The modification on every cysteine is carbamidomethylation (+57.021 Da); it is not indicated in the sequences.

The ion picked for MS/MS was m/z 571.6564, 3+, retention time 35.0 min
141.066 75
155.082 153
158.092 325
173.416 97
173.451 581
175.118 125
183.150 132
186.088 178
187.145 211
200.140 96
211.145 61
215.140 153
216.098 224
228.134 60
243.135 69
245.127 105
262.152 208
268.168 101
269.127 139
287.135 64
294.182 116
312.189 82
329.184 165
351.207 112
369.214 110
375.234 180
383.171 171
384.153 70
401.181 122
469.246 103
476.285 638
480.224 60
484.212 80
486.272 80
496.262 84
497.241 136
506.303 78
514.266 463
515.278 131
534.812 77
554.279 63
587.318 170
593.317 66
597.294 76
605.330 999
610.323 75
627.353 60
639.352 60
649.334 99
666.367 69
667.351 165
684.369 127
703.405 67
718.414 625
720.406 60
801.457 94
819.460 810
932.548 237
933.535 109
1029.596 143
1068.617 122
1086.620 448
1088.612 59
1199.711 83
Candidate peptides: {"NATNIIGPLTLETLSR": 0.99}
PTMs: none
Error: +0.3 ppm
Intensity explained: 80%
Bond coverage: 14 of 15
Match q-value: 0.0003
Protein: Coenzyme A biosynthesis bifunctional protein CoaBC (coaBC, D5RBN0)
Position in protein: 38-53
Order not shown by the fragments: N1-A2
What each peak is: 155.082: int GP; 158.092: a2; 175.118: y1; 183.150: int PL-CO; 186.088: b2; 187.145: int LT-CO; 200.140: int NI-CO; 211.145: int PL; 215.140: int LT; 216.098: int TN; 228.134: int NI; 243.135: int LE; 245.127: y2-NH3; 262.152: y2; 268.168: int IGP; 269.127: b3-H2O; 287.135: b3; 329.184: int TNI; 369.214: int GPLT; 375.234: y3; 383.171: b4-H2O; 384.153: b4-NH3; 401.181: b4; 476.285: y4; 486.272: a5; 497.241: b5-NH3; 506.303: y9-H2O 2+; 514.266: b5; 534.812: y10-H2O 2+; 587.318: y5-H2O; 605.330: y5; 610.323: b6-NH3; 627.353: b6; 666.367: b7-H2O; 667.351: b7-NH3; 684.369: b7; 718.414: y6; 801.457: y7-H2O; 819.460: y7; 932.548: y8; 1029.596: y9; 1068.617: y10-H2O; 1086.620: y10; 1199.711: y11

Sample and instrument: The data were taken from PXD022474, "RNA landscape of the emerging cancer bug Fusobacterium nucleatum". Organism of origin: Fusobacterium nucleatum subsp. nucleatum ATCC 23726. Conditions of this sample: strain: ATCC 23726. The peptides come from proteins digested with trypsin. Spectra from Orbitrap Fusion, fragmentation method HCD.